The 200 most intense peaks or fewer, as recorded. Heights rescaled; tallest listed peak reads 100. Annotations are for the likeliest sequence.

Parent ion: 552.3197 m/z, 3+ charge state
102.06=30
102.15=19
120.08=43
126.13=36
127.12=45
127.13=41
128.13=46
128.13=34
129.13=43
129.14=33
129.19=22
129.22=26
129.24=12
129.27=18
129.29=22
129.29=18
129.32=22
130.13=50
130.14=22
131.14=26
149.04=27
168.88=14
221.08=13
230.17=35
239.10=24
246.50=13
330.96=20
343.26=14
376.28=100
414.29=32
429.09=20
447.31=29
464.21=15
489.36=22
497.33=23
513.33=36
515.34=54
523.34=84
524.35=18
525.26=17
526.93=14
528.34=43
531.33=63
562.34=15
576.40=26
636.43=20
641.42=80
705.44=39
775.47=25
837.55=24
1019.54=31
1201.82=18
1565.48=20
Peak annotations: y(1) = 376.28 | y(2) = 523.34 | y(3) = 636.43 | b(1) = 343.26 | b(3) = 531.33 | b(5) = 775.47 | b(7) = 1019.54 | b(3)-H2O = 513.33 | immonium E = 102.06 | immonium F = 120.08 | cleaved tag = 230.17 | reporter ion = 126.13 | reporter ion = 127.12 | reporter ion = 127.13 | reporter ion = 128.13 | reporter ion = 128.13 | reporter ion = 129.13 | reporter ion = 129.14 | reporter ion = 130.13 | reporter ion = 130.14 | reporter ion = 131.14 | y(2)+i = 524.35
Call: (tmt)-LTSPFEDIFK(tmt) - 99%
Mods: a TMT 6/10/11-plex tag on the N-terminus and a TMT 6/10/11-plex tag on K10
Matched intensity: 53%
Backbone bonds with an ion: 6 of 9
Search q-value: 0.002
Protein match: DNA polymerase alpha subunit B (Pola2, O89043)
Position in protein: 394-403
Protein's organism: Rattus norvegicus
Precursor neutral mass: 1653.937 Da

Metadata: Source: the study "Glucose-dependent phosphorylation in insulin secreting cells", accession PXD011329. Sample origin: Rattus norvegicus. Protein cleavage by trypsin. Instrument for these spectra: LTQ Orbitrap Elite.